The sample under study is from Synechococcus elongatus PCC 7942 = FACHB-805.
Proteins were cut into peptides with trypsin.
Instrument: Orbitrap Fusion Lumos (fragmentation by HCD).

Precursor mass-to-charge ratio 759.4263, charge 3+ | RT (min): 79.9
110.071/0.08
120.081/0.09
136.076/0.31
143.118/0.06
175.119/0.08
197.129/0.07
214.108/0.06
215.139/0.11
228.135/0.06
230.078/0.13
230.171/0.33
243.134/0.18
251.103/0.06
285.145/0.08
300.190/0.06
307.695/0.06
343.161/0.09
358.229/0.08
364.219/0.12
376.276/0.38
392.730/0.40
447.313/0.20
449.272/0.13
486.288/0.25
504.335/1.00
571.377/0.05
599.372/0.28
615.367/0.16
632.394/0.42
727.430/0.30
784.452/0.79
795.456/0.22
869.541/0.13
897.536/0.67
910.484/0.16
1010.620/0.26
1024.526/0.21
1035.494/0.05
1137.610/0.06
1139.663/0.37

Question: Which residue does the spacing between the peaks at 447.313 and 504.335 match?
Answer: Taking the difference yields 57.022, in agreement with glycine (G), residue mass 57.021.

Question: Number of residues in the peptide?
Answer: It contains 16 residues.

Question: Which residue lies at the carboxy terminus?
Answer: Lysine (K).

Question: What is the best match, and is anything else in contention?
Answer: [TMT6plex]-QQLQGLLEINDYQGAK[TMT6plex] (very strong, 99%)

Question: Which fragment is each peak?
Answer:
- Y immonium, 136.076
- internal LE-CO, 215.139
- internal IN, 228.135
- internal ND, 230.078
- tag ion, 230.171
- internal LE, 243.134
- internal IND, 343.161
- b1, 358.229
- y1, 376.276
- y2, 447.313
- b2, 486.288
- y3, 504.335
- a3, 571.377
- b3, 599.372
- y4-NH3, 615.367
- y4, 632.394
- b4, 727.430
- b5, 784.452
- y5, 795.456
- a6, 869.541
- b6, 897.536
- y6, 910.484
- b7, 1010.620
- y7, 1024.526
- y8, 1137.610
- b8, 1139.663

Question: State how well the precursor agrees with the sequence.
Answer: Calculated m/z 759.4265 implies an error of -0.3 ppm.

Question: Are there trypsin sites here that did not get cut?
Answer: Count: 0.